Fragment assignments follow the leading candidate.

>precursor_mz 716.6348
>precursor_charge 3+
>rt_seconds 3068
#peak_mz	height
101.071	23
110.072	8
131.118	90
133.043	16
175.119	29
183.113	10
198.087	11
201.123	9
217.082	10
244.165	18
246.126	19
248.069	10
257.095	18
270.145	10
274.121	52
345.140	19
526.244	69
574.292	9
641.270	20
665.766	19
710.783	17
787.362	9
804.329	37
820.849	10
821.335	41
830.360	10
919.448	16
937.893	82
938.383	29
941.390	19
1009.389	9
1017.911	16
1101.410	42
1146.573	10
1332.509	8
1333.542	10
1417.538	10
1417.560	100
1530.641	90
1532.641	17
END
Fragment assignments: 175.119 y1 | 526.244 y4 | 641.270 y5 | 804.329 y6 | 941.390 y7 | 1101.410 y8 | 665.766 y10^2+ | 1417.560 y11 | 1530.641 y12 | 937.893 y15^2+ | 1017.911 y16^2+ | 274.121 b2 | 820.849 y13-H2O^2+ | 821.335 y13-NH3^2+ | 1009.389 y16-NH3^2+ | 246.126 a2 | 183.113 internal-LS-H2O | 201.123 internal-LS | 217.082 internal-SE | 248.069 internal-C(cam)S | 345.140 internal-SEQ | 101.071 imm(Q) | 110.072 imm(H) | 133.043 imm(C(cam))
Likeliest peptide: LC(cam)SEQLSTQC(cam)HYDYGMR (prob. 99%)
Modified residues: carbamidomethylation on C2 and carbamidomethylation on C10; Chemical formula: C88H134N26O31S3; Theoretical neutral mass: 2146.8870 Da; Precursor error: -2.1 ppm; Bonds covered: 11 of 16; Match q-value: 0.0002; Stretches of unproven order: S3-Q5, T8-Q9, Y14-M16

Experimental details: The sample was obtained from Drosophila melanogaster. Experimental condition: strain: w1118; material: sperm from seminal vesicles; time: 7 days old; medium: cornmeal medium. Peptides were generated by digestion with trypsin. Source instrument: Q Exactive.